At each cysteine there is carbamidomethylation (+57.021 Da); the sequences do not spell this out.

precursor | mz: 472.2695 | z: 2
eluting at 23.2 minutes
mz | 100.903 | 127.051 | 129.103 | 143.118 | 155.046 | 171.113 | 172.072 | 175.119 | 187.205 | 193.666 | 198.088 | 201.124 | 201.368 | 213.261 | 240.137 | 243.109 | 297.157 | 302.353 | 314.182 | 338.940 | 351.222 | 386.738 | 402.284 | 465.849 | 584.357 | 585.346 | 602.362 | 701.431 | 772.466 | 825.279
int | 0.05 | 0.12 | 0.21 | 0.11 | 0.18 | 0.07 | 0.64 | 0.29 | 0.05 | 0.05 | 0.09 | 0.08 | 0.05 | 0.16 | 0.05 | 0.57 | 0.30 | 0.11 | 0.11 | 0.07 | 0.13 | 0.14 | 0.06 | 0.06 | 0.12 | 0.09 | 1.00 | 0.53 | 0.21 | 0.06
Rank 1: GNAVEAVKR
Match probability: 99%
Could also be: nothing close
Modified residues: none
Chemical formula: C39H70N14O13
Error: -0.2 ppm
Matched intensity: 70%
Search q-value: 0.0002
Protein match: Large ribosomal subunit protein mL49 (IMG2, P25642)
Measured neutral mass: 942.524 Da
Stretches of unproven order: G1-N2, E5-A6, V7-K8
Peak annotations:
  143.118 int AV-CO
  155.046 b(2)-NH3
  171.113 int AV
  172.072 b(2)
  175.119 y(1)
  243.109 b(3)
  351.222 y(6)++
  386.738 y(7)++
  402.284 y(3)
  584.357 y(5)-H2O
  602.362 y(5)
  701.431 y(6)
  772.466 y(7)

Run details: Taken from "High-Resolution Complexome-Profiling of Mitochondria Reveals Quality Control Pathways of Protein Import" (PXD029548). The sample was prepared from Saccharomyces cerevisiae. The sample: material: isolated mitochondria; extract: digitonin-solubilised protein complexes, blue native gel slice; fraction: gel slice 113. Digestion: trypsin. Acquisition instrument: Orbitrap Exploris 480.